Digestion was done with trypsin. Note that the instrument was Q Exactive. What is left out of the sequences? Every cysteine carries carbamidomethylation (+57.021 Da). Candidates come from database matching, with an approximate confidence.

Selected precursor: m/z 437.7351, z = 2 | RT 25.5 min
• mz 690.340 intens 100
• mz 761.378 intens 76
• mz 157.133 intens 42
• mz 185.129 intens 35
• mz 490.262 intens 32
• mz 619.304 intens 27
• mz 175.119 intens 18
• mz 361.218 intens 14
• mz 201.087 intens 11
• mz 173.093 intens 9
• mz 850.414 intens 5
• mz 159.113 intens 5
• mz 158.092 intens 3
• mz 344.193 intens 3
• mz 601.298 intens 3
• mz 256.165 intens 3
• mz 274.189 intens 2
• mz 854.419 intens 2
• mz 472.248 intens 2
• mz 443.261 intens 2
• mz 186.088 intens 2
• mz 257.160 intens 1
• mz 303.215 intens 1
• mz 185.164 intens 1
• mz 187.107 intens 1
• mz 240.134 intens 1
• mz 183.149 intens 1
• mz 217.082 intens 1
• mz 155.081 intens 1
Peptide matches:
#1 IAAEESVR (0.99)
Modified residues: none | Precursor error: +0.1 ppm | Share of listed intensity explained: 96% | Order taken from the database: none
Explained peaks:
• mz 690.340 intens 100 = y6
• mz 761.378 intens 76 = y7
• mz 157.133 intens 42 = a2
• mz 185.129 intens 35 = b2
• mz 490.262 intens 32 = y4
• mz 619.304 intens 27 = y5
• mz 175.119 intens 18 = y1
• mz 361.218 intens 14 = y3
• mz 201.087 intens 11 = int(AE)
• mz 173.093 intens 9 = int(AE-CO)
• mz 850.414 intens 5 = unassigned
• mz 159.113 intens 5 = int(SV-CO)
• mz 158.092 intens 3 = y1-NH3
• mz 344.193 intens 3 = y3-NH3
• mz 601.298 intens 3 = y5-H2O
• mz 256.165 intens 3 = b3
• mz 274.189 intens 2 = y2
• mz 854.419 intens 2 = unassigned
• mz 472.248 intens 2 = y4-H2O
• mz 443.261 intens 2 = unassigned
• mz 186.088 intens 2 = unassigned
• mz 257.160 intens 1 = y2-NH3
• mz 303.215 intens 1 = unassigned
• mz 185.164 intens 1 = unassigned
• mz 187.107 intens 1 = int(SV)
• mz 240.134 intens 1 = unassigned
• mz 183.149 intens 1 = unassigned
• mz 217.082 intens 1 = int(ES)
• mz 155.081 intens 1 = unassigned